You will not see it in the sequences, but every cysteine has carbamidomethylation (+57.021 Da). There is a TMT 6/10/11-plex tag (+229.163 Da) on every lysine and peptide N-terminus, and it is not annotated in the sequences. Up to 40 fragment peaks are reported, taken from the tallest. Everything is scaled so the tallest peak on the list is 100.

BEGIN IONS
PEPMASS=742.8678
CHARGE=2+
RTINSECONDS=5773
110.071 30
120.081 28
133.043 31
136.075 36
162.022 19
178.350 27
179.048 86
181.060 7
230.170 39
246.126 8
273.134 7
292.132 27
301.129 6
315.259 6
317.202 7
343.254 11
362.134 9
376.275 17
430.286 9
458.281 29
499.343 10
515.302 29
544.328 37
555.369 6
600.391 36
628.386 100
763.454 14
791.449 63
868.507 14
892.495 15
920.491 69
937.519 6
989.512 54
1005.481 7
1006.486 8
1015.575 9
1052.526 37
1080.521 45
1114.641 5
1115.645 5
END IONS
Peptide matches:
1. LDGLYECILC	0.99
Calculated monoisotopic mass: 1483.7254 Da; Mass error: -2.9 ppm; Explained intensity: 68%; Backbone bonds with an ion: 9 of 9; Peptide ends: one end was not made by the enzyme; Order taken from the database: none
Peak assignments: 628.39 b4, 179.05 y1, 920.49 b6, 791.45 b5, 1080.52 b7, 230.17 tag ion, 1052.53 a7, 136.08 Y immonium, 600.39 a4, 133.04 C(cam) immonium, 458.28 b2, 515.30 b3, 292.13 y2, 892.50 a6, 763.45 a5, 343.25 b1, 430.29 a2, 315.26 a1

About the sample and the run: Organisms in this study: Homo sapiens and Mus musculus. Conditions of this sample: material: patient-derived xenograft tumor; clinical group: ER-positive breast cancer; fraction: 04. The peptides result from digestion with trypsin. Instrument: LTQ Orbitrap (fragmentation by HCD).